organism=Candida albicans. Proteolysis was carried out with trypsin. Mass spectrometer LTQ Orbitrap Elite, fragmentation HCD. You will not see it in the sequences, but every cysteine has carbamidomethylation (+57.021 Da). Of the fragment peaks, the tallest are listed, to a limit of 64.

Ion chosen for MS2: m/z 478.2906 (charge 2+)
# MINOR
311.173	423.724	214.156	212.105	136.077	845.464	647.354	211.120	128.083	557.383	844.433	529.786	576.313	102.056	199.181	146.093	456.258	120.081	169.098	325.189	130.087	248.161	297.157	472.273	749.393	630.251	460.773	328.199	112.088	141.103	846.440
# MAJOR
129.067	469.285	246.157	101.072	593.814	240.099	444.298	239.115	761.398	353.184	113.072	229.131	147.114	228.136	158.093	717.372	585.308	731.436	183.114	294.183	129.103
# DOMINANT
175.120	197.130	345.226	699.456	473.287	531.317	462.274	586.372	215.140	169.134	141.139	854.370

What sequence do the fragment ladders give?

The precursor has m/z 478.2906 and charge 2+, which gives a neutral mass of 954.567 Da.

y ions in order from the C-terminus, measured from water plus a proton (19.018):
y1 175.120: +156.102 = R
y2 246.157: +71.037 = A
y3 345.226: +99.069 = V
y4 473.287: +128.061 = Q
y5 586.372: +113.085 = L/I
y6 699.456: +113.084 = L/I
Difference between MH+ and the last y ion: 256.12 = a mass that would fit Q + Q

Reading, N- to C-terminus: [256.12]LLQVAR (unresolved stretches are given as masses). L = Leu or Ile.

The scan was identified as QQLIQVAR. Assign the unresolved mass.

QQ accounts for the 256.12 gap (calc. 256.117).
The whole peptide comes to 954.561 Da, against 954.567 measured.

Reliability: confident
Labelled peaks:
175.120  y1 +R
246.157  y2 +A
345.226  y3 +V
473.287  y4 +Q
586.372  y5 +I
699.456  y6 +L
158.093  y1-NH3
328.199  y3-NH3
456.258  y4-NH3
239.115  b2-H2O
240.099  b2-NH3
353.184  b3-NH3
101.072  a1
229.131  a2
469.285  p-H2O²⁺
112.088  immonium R-NH3